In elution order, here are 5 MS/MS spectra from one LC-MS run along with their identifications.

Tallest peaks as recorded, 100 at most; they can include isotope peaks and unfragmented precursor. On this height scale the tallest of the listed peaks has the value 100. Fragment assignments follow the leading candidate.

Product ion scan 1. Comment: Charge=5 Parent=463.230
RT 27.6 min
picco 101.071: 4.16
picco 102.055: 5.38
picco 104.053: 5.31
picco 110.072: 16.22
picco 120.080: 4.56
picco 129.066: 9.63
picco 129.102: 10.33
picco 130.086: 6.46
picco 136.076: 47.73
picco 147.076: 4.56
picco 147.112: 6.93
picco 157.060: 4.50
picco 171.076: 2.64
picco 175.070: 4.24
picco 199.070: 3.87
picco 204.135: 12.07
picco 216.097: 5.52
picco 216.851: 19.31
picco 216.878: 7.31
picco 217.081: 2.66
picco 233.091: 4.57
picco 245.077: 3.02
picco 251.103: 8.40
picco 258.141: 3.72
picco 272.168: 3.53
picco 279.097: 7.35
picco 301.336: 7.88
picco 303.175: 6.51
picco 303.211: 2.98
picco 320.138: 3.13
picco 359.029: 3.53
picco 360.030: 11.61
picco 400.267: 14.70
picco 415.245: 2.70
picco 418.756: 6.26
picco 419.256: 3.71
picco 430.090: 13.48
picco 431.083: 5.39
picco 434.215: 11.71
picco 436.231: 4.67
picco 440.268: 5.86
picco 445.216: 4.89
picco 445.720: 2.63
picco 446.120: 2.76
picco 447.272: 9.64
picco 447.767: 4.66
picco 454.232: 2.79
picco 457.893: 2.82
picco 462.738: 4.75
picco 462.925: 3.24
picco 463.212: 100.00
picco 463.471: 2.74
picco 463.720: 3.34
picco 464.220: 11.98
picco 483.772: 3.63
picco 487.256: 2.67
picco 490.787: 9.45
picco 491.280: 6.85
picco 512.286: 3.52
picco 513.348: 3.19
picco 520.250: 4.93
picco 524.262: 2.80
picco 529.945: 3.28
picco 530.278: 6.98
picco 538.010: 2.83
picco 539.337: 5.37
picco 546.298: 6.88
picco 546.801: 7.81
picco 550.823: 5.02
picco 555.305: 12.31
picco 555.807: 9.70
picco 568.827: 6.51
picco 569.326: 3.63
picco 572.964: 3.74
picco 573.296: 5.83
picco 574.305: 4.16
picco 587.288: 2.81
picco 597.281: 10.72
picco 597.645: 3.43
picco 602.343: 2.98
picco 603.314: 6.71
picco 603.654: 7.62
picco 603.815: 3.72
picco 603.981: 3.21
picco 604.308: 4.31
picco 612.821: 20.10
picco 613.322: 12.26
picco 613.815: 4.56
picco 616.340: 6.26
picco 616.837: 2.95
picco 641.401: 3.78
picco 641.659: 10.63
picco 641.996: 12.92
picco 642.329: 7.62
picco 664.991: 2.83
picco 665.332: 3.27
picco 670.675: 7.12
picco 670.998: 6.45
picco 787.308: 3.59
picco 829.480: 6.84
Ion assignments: 147.112 y1 | 303.211 y2 | 400.267 y3 | 513.348 y4 | 641.401 y5 | 829.480 y7 | 415.245 y7++ | 483.772 y8++ | 512.286 y9++ | 568.827 y10++ | 603.314 y16+++ | 641.659 y17+++ | 670.675 y18+++ | 216.097 b2 | 129.102 y1-H2O | 130.086 y1-NH3 | 199.070 b2-NH3 | 101.071 Q immonium | 102.055 E immonium | 110.072 H immonium | 569.326 y10++ M+1 | 603.654 y16+++ M+1 | 641.996 y17+++ M+1 | 642.329 y17+++ M+2
Best candidate: TNSSDSERSPDLGHSTQIPRK (99%)
Monoisotopic mass: 2311.1153 Da | Protein: Phosphofurin acidic cluster sorting protein 1 (Pacs1, Q8K212) | Location: 524-544 | Organism: Mus musculus

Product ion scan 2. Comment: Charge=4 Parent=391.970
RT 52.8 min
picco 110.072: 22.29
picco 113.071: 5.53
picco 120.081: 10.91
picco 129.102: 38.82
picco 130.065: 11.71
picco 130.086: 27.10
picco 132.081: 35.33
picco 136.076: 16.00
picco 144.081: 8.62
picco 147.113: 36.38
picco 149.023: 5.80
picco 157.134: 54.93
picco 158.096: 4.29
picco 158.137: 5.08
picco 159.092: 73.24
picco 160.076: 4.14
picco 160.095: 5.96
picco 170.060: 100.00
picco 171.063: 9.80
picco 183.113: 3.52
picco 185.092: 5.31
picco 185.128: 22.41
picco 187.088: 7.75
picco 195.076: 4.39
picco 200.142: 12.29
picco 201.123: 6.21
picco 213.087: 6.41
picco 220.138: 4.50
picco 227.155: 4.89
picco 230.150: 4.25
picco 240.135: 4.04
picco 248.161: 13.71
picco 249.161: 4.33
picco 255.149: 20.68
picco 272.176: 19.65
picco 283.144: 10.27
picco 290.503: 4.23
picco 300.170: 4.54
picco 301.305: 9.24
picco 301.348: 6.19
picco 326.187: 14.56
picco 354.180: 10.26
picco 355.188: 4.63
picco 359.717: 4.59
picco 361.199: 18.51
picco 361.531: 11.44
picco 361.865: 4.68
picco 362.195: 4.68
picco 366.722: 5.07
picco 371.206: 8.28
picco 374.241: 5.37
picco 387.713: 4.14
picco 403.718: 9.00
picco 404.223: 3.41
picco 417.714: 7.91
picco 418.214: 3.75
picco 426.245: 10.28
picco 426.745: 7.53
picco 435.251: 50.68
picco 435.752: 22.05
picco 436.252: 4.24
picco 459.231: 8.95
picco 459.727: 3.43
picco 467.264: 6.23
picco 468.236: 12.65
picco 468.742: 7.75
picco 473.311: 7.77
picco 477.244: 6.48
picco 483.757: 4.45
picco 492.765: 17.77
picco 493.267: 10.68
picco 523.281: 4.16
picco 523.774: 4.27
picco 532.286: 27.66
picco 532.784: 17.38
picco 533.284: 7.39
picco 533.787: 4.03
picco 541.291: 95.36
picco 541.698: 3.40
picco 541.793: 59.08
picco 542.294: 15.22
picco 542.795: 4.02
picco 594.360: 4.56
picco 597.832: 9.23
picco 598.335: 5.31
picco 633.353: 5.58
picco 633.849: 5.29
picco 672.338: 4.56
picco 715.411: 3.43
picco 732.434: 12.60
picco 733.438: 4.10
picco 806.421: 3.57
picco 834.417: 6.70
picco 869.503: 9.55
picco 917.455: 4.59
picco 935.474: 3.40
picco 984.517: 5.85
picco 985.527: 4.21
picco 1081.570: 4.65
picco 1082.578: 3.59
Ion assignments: 147.113 y1 | 248.161 y2 | 732.434 y6 | 366.722 y6++ | 869.503 y7 | 435.251 y7++ | 290.503 y7+++ | 984.517 y8 | 492.765 y8++ | 1081.570 y9 | 541.291 y9++ | 361.199 y9+++ | 597.832 y10++ | 633.353 y11++ | 300.170 b2 | 371.206 b3 | 129.102 y1-H2O | 130.086 y1-NH3 | 230.150 y2-H2O | 715.411 y6-NH3 | 426.245 y7-H2O++ | 483.757 y8-H2O++ | 532.286 y9-H2O++ | 272.176 a2 | 387.713 prec-NH3++++ | 157.134 int. LA-CO | 185.092 int. PD-CO | 185.128 int. LA | 213.087 int. PD | 110.072 H immonium | 159.092 W immonium | 158.137 int. LA-CO M+1 | 160.095 W immonium M+1 | 361.531 y9+++ M+1 | 361.865 y9+++ M+2 | 426.745 y7-H2O++ M+1 | 435.752 y7++ M+1 | 436.252 y7++ M+2 | 493.267 y8++ M+1 | 532.784 y9-H2O++ M+1 | 533.284 y9-H2O++ M+2 | 533.787 y9-H2O++ M+3 | 541.793 y9++ M+1 | 542.294 y9++ M+2 | 542.795 y9++ M+3 | 598.335 y10++ M+1 | 733.438 y6 M+1 | 985.527 y8 M+1 | 1082.578 y9 M+1
Best candidate: WLAIPDHSRQLTK (99%)
Monoisotopic mass: 1563.8522 Da | Protein: Enoyl-CoA delta isomerase 1, mitochondrial (Eci1, P42125) | Location: 230-242 | Organism: Mus musculus

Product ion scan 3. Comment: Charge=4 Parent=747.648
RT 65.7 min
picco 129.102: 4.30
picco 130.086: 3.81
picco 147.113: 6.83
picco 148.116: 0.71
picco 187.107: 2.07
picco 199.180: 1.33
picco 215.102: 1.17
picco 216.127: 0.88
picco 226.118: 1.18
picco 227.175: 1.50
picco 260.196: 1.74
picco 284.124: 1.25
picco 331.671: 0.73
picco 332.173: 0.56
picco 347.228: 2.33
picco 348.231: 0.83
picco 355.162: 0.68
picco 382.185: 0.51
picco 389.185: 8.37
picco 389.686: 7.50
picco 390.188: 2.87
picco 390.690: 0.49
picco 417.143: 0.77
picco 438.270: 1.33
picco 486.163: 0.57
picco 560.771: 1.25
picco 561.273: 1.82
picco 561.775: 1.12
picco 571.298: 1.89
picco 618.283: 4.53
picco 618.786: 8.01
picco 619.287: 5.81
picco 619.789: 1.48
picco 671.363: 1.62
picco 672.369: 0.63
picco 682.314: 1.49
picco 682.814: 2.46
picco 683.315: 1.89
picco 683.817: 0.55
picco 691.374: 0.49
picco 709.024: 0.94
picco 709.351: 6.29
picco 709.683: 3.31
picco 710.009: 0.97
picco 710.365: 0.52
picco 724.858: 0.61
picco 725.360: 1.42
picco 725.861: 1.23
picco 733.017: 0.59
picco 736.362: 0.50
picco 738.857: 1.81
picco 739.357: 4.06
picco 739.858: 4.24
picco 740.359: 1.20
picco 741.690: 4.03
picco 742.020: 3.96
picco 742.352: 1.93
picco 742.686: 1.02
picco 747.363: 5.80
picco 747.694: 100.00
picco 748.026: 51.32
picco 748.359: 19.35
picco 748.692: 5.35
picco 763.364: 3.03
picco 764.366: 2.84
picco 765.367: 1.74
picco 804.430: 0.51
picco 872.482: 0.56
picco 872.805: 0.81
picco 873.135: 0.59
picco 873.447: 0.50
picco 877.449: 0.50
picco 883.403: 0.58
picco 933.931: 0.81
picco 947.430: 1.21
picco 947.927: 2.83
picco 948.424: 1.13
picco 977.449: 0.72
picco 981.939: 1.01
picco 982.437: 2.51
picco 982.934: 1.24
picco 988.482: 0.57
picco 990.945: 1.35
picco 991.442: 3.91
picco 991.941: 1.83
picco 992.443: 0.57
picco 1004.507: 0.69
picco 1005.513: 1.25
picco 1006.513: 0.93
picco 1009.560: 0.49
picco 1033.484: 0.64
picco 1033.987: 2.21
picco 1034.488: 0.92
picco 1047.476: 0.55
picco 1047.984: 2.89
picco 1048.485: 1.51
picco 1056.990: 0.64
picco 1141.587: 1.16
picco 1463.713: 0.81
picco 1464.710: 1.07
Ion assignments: 147.113 y1 | 671.363 y6 | 1009.560 y9 | 872.482 y25+++ | 672.369 y26++++ | 215.102 b2 | 129.102 y1-H2O | 130.086 y1-NH3 | 284.124 b3-H2O | 355.162 b4-H2O | 187.107 a2 | 148.116 y1 M+1
Best candidate: DVSAPPPVSKPPAPTQPSPQPQIPCPARK (90%)
Monoisotopic mass: 2986.5699 Da | Protein: Pyruvate dehydrogenase protein X component, mitochondrial (Pdhx, Q8BKZ9) | Location: 146-174 | Organism: Mus musculus

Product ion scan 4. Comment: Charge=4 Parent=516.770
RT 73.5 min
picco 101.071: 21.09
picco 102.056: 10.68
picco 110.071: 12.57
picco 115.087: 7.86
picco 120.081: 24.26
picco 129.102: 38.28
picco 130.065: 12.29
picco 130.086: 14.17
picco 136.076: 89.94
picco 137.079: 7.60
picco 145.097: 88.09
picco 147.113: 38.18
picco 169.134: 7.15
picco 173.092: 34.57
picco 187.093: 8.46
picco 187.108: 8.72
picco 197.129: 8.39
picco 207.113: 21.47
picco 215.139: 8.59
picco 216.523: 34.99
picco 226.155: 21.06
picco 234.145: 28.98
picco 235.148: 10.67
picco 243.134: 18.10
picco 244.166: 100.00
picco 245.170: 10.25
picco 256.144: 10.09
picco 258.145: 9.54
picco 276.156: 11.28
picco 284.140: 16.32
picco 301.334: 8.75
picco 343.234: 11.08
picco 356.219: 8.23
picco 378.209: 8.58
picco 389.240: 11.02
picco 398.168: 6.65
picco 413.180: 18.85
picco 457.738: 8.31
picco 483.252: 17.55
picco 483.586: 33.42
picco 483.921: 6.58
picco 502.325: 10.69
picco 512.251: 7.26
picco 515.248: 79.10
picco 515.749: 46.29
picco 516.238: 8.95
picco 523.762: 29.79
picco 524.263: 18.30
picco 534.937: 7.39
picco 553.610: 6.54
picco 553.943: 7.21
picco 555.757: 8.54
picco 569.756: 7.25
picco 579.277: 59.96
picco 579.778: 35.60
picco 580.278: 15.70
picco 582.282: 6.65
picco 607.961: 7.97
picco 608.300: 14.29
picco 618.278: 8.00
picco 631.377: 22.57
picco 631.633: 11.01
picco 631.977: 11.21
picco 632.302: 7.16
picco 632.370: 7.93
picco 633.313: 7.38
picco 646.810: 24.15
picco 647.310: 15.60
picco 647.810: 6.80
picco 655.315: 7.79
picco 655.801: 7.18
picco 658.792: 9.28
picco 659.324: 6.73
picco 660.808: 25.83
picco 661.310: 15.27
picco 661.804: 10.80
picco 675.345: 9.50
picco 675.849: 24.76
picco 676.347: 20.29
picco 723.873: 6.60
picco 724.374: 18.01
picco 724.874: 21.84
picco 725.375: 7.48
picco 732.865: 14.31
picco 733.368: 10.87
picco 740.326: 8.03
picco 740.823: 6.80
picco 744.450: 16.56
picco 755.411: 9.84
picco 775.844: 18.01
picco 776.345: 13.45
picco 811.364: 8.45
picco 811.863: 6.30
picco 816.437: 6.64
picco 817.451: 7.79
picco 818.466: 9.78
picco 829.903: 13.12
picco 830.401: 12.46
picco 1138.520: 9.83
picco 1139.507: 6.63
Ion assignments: 147.113 y1 | 276.156 y2 | 389.240 y3 | 502.325 y4 | 744.450 y6 | 457.738 b7++ | 579.277 b9++ | 660.808 b10++ | 129.102 y1-H2O | 130.086 y1-NH3 | 258.145 y2-H2O | 829.903 b13-NH3++ | 356.219 int. LEL | 101.071 Q immonium | 102.056 E immonium | 136.076 Y immonium | 137.079 Y immonium M+1 | 579.778 b9++ M+1 | 580.278 b9++ M+2 | 661.310 b10++ M+1 | 830.401 b13-NH3++ M+1
Best candidate: MRRDQLNDQYLELLEK (99%)
Monoisotopic mass: 2063.0470 Da | Protein: Coiled-coil domain-containing protein 93 (Ccdc93, Q7TQK5) | Location: 584-599 | Organism: Mus musculus

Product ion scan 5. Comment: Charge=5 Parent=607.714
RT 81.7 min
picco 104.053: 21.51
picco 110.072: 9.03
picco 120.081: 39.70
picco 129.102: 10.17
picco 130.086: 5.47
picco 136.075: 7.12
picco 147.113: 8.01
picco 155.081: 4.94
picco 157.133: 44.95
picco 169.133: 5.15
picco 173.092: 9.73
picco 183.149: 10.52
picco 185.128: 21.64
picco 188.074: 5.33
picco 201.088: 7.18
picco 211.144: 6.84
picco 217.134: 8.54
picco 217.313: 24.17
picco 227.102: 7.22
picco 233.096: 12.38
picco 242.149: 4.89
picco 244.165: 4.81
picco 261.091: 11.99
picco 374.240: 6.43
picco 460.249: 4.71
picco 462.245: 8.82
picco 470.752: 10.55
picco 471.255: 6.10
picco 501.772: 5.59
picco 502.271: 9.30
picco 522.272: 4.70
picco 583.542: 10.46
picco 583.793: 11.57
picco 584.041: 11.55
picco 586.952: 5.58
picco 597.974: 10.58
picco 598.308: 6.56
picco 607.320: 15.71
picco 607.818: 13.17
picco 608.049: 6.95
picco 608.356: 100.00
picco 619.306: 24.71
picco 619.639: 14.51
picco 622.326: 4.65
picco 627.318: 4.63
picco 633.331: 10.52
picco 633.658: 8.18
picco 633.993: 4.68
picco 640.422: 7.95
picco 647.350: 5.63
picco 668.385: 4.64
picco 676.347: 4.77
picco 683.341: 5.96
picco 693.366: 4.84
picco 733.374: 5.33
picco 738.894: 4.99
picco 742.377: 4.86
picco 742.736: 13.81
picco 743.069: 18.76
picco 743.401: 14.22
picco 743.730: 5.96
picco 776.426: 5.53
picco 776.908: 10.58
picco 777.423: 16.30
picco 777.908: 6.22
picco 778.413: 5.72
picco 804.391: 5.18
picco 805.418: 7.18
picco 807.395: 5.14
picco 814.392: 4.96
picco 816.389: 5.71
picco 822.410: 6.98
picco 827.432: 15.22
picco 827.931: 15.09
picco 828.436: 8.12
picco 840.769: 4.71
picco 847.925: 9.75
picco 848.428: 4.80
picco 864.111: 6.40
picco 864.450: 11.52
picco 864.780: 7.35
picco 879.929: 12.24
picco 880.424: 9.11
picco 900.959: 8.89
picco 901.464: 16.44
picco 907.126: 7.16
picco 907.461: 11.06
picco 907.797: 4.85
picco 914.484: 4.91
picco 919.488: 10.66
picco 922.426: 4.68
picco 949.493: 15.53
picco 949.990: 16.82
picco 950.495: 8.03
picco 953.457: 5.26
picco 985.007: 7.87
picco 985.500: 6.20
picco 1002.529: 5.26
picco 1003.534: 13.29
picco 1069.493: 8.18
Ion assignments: 147.113 y1 | 522.272 y4 | 647.350 y10++ | 776.908 y13++ | 827.432 y14++ | 900.959 y15++ | 949.493 y16++ | 633.331 y16+++ | 985.007 y17++ | 864.111 y23+++ | 907.126 y24+++ | 185.128 b2 | 129.102 y1-H2O | 130.086 y1-NH3 | 157.133 a2 | 104.053 M immonium | 110.072 H immonium | 120.081 F immonium | 827.931 y14++ M+1 | 828.436 y14++ M+2 | 864.450 y23+++ M+1 | 864.780 y23+++ M+2 | 901.464 y15++ M+1 | 907.461 y24+++ M+1 | 907.797 y24+++ M+2 | 949.990 y16++ M+1 | 950.495 y16++ M+2 | 985.500 y17++ M+1
Best candidate: ALMEAVSHVQAPFTSATHLEHVRPMFK (99%)
Monoisotopic mass: 3033.5317 Da | Protein: Brefeldin A-inhibited guanine nucleotide-exchange protein 1 (Arfgef1, G3X9K3) | Location: 921-947 | Organism: Mus musculus

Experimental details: The biological material was derived from Mus musculus. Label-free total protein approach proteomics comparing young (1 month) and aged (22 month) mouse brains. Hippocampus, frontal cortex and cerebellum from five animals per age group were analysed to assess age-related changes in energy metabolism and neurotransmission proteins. Conditions of this sample: strain: C57BL/10J; extract: SDS lysate, MED FASP LysC and trypsin digest. The protease here was trypsin. Mass spectrometer Q Exactive HF, fragmentation HCD.